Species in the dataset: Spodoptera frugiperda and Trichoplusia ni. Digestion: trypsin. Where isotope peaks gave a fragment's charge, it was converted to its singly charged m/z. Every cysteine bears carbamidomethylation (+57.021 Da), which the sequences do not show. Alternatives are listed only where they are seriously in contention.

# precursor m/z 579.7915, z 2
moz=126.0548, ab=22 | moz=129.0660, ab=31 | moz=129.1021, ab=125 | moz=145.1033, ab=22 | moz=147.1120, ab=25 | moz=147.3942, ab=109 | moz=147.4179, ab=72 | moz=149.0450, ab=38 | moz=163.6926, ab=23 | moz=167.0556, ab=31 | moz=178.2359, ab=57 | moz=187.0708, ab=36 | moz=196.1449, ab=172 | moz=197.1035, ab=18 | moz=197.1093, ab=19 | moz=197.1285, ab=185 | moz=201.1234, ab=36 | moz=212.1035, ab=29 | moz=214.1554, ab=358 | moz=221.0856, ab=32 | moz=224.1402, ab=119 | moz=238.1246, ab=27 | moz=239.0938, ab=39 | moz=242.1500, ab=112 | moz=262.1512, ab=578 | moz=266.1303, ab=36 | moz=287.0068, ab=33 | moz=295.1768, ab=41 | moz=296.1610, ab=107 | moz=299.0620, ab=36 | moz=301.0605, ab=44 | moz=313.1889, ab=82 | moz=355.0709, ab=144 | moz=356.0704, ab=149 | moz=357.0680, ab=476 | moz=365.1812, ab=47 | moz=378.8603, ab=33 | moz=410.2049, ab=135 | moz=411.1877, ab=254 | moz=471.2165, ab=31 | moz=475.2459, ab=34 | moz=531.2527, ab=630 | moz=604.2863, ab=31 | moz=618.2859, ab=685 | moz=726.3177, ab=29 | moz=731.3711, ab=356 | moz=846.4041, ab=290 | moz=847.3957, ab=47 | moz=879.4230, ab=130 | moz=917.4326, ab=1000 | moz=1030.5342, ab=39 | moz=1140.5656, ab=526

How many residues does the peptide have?
11 amino acid residues.

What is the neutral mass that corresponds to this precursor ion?
Mass (neutral) 1157.568 Da, computed as (m/z − 1.00728) × 2.

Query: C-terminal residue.
The residue is arginine (R).

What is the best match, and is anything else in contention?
{"QLADLSPGDSR": "99%"}

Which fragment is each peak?
y2 (262.1512), y5 (531.2527), y5++ (266.1303), y6 (618.2859), y7 (731.3711), y8 (846.4041), y9 (917.4326), b2 (242.1500), b3 (313.1889), b2-H2O (224.1402), b3-H2O (295.1768), b3-NH3 (296.1610), b4-H2O (410.2049), b4-NH3 (411.1877), b9-H2O (879.4230), a2 (214.1554), AD internal (187.0708), LS internal (201.1234)